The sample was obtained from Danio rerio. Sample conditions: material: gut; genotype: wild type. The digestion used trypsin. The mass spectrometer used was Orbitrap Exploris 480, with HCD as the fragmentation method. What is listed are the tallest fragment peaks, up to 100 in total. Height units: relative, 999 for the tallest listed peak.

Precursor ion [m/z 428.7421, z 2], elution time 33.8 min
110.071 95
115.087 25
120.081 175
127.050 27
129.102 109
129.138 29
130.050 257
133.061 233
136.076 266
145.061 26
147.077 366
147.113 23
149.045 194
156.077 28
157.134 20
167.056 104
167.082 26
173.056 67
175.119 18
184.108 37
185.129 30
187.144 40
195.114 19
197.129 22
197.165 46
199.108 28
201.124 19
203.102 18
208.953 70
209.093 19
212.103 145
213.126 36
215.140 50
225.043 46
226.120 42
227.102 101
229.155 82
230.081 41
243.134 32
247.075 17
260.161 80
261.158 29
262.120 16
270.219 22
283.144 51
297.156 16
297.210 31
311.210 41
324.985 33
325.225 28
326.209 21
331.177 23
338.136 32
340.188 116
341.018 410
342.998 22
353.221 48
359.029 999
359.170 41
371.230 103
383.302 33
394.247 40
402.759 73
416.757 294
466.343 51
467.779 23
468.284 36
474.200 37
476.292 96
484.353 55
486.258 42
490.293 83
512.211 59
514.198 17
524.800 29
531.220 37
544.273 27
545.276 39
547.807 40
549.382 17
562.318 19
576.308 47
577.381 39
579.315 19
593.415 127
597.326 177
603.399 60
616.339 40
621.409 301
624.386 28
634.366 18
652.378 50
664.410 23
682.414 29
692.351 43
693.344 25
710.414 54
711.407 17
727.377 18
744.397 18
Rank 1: KIEPELQ
Chance of being right: 0.90
Mods: none | Elemental formula: C38H65N9O13 | Mass error: -0.6 ppm | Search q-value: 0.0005 | Observed mass: 855.470 Da | Termini: one end was not made by the enzyme | Stretches of unproven order: K1-E3
Fragment matches:
mz,ion
147.077,y1
130.050,y1-NH3
597.326,b5
371.230,b3
260.161,y2
710.414,b6
353.221,b3-H2O
486.258,y4
468.284,b4
243.134,y2-NH3
682.414,a6
579.315,b5-H2O